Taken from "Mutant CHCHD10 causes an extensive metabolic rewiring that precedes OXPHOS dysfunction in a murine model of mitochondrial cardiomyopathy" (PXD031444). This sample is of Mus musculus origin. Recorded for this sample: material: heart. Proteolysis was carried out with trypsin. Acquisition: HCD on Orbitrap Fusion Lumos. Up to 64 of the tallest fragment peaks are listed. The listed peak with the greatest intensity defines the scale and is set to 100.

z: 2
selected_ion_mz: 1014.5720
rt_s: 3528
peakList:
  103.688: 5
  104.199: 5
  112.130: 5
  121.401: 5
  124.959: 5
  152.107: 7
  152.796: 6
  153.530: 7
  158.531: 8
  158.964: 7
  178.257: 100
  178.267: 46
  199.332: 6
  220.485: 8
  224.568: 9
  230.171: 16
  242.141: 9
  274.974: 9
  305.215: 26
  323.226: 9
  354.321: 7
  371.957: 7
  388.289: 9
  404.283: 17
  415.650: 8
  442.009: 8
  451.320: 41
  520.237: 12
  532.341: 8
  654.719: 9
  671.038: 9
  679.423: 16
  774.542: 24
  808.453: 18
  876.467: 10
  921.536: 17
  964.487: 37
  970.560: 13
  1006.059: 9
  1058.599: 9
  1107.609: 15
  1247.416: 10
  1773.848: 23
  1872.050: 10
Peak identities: y1 +K[TMTpro] 451.320 | y5 970.560 | y6 +H 1107.609 | b1 +[TMTpro]-V 404.283 | b2 +Q 532.341 | b4 +FE 808.453 | b5 +L 921.536 | b6 +H 1058.599 | parent-NH3^2 1006.059 | int. YQEV 520.237 | tag ion 305.215
Candidate: [TMTpro]-VQFELHYQEVK[TMTpro]
Confidence in the match: 0.99
Chemical formula: C82[13C]14H148N18[15N]4O25 | Theoretical neutral mass: 2027.1337 Da | Matched intensity: 29% | Bond coverage: 6 of 10